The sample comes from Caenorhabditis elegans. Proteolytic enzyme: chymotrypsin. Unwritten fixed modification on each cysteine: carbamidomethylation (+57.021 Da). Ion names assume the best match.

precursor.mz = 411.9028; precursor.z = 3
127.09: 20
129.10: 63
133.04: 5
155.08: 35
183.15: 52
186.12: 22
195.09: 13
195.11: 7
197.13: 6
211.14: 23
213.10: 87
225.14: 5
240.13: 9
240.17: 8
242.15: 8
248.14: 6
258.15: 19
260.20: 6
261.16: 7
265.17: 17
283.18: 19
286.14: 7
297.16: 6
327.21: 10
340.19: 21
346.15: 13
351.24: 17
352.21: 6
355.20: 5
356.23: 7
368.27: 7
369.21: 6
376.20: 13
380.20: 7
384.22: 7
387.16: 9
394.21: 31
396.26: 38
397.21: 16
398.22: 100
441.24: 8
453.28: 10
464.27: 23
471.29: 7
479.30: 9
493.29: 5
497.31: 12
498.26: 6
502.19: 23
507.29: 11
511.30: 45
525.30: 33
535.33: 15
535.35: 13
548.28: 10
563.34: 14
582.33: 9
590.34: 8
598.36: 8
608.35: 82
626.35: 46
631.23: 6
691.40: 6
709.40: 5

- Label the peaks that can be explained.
  213.10 y2 +GH | 398.22 y4 +GK | 511.30 y5 +I | 608.35 y6 +P | 709.40 y7 +T | 355.20 y7^2 | 186.12 b2 +KG | 283.18 b3 +P | 396.26 b4 +L | 525.30 b5 +E | 626.35 b6 +T | 195.09 y2-H2O | 380.20 y4-H2O | 265.17 b3-H2O | 507.29 b5-H2O | 368.27 a4 | 497.31 a5 | 598.36 a6 | 127.09 int. GP-CO | 155.08 int. GP | 183.15 int. PL-CO | 211.14 int. PL | 340.19 int. PLE | 356.23 int. IGKG | 369.21 int. TPIG | 397.21 int. GPLE | 441.24 int. PLET | 453.28 int. PIGKG

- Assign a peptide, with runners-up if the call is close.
  KGPLETPIGKGH (0.99)

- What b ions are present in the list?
  b2, b3, b4, b5 and b6.